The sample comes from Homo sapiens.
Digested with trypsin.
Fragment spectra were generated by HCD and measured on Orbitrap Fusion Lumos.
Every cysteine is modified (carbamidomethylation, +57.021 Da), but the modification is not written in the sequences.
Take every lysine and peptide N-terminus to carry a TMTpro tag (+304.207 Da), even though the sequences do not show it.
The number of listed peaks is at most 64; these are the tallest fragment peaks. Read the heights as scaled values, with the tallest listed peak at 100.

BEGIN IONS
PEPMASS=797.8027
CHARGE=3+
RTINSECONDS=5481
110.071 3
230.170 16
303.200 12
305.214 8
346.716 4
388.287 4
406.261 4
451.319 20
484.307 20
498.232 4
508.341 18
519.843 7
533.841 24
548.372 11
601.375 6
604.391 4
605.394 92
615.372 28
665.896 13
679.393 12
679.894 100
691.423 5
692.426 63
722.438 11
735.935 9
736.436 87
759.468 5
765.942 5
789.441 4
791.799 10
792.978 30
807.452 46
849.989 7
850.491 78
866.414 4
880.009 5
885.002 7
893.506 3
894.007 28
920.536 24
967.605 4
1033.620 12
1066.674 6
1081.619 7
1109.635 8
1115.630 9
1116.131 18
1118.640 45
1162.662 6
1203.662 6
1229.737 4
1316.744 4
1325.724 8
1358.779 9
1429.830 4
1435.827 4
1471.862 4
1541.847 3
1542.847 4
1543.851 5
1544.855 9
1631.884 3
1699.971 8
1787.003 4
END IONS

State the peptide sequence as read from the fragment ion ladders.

The precursor at m/z 797.8027 with charge 3+ has a neutral mass of 2390.386 Da.

y series, read from the C-terminus, starting from water plus a proton (19.018):
y1 451.319: +432.301 = K(+304.21)
y2 508.341: +57.022 = G
y3 605.394: +97.053 = P
y4 692.426: +87.032 = S
y5 807.452: +115.026 = D
y6 920.536: +113.084 = L/I
y7 1033.620: +113.084 = L/I
y8 1162.662: +129.042 = E
y9 1325.724: +163.062 = Y
Subtracting the last y ion from MH+: 1065.67 = a gap of unknown composition

b ladder as read from the N-terminus, with a proton (1.007) as the base:
b1 406.261: +405.254 = T with the terminal +304.21
b3 967.605: +561.344 = a gap that could be E + K(+304.21)
b4 1066.674: +99.069 = V
b5 1229.737: +163.063 = Y
b6 1358.779: +129.042 = E
b7 1471.862: +113.083 = L/I
b9 1699.971: +228.109 = a gap that could be D + L/I, or E + V, or M + P
b10 1787.003: +87.032 = S
What remains between the final b ion and the whole peptide (MH+, less water)? 586.38 = a gap of unknown composition

The steps fix T[561.344 Da]VYELLDSPGK, where a mass stands for residues that they leave open. L is written for L/I.

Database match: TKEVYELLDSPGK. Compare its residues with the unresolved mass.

561.344: K(tmtpro)E, 561.345 by calculation
Its calculated mass is 2390.388 Da, and the precursor gives 2390.386.

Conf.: secure
Fragment annotation:
| m/z | ion |
|---|---|
| 451.319 | y1 |
| 508.341 | y2 |
| 605.394 | y3 |
| 303.200 | y3^2 |
| 692.426 | y4 |
| 346.716 | y4^2 |
| 807.452 | y5 |
| 920.536 | y6 |
| 1033.620 | y7 |
| 1162.662 | y8 |
| 1325.724 | y9 |
| 406.261 | b1 |
| 967.605 | b3 |
| 484.307 | b3^2 |
| 1066.674 | b4 |
| 533.841 | b4^2 |
| 1229.737 | b5 |
| 615.372 | b5^2 |
| 1358.779 | b6 |
| 679.894 | b6^2 |
| 1471.862 | b7 |
| 736.436 | b7^2 |
| 792.978 | b8^2 |
| 1699.971 | b9 |
| 850.491 | b9^2 |
| 1787.003 | b10 |
| 894.007 | b10^2 |
| 789.441 | y5-H2O |
| 885.002 | b10-H2O^2 |
| 791.799 | precursor-H2O^3 |
| 305.214 | intact tag |